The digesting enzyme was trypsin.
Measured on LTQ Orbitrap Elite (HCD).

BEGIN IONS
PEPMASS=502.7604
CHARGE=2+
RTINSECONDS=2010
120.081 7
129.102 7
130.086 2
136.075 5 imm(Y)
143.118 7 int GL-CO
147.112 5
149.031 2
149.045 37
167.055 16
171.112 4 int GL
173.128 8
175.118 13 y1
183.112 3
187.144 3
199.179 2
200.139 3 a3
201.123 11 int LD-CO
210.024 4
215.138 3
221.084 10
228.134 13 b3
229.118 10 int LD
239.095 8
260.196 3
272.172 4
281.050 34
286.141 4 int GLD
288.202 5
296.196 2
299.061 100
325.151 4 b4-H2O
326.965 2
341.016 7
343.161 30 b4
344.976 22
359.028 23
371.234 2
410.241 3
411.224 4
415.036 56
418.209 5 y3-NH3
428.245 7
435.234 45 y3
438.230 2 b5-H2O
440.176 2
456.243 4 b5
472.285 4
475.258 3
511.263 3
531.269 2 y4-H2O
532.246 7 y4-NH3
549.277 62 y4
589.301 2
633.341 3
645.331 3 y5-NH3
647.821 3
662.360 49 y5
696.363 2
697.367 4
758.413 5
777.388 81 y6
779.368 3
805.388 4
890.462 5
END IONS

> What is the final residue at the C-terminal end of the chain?
R, arginine.

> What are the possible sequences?
1) GGLDINPYR [0.99]